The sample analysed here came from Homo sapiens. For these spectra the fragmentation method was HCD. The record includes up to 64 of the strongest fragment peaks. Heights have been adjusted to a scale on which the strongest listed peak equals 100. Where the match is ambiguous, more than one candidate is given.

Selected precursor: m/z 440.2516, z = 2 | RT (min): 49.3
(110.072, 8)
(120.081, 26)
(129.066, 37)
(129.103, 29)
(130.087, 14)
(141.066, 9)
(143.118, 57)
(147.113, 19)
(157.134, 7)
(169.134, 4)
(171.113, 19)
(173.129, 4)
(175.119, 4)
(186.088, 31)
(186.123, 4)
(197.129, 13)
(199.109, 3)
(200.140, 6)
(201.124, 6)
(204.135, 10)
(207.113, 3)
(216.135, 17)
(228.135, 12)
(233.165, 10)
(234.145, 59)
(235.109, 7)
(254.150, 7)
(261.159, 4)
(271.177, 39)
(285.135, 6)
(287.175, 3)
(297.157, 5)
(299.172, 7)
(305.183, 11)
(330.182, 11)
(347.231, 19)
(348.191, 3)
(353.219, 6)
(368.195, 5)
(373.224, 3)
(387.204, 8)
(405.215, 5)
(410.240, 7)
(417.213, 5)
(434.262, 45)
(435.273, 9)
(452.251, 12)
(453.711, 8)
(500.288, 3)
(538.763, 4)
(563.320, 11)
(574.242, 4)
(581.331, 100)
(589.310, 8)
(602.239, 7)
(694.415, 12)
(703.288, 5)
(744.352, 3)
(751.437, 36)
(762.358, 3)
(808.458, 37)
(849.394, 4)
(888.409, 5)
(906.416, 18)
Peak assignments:
y1	147.113
y2	234.145
y3	347.231
y4	434.262
y5	581.331
y6	694.415
y7	751.437
y8	808.458
b2	129.066
b3	186.088
b4	299.172
y1-H2O	129.103
y1-NH3	130.087
y2-H2O	216.135
y5-H2O	563.320
a4	271.177
internal-GL-CO	143.118
internal-GL	171.113
internal-SI-CO	173.129
internal-SI	201.124
internal-FS-CO	207.113
internal-GGL	228.135
internal-LF-CO	233.165
internal-FS	235.109
internal-LF	261.159
internal-LFS-H2O	330.182
internal-LFS	348.191
internal-GLFS	405.215
imm(F)	120.081
Call: AGGLFSISK [99%]
Molecular formula: C40H66N10O12
Calculated monoisotopic mass: 878.4862 Da
Cleavages seen: 8 of 8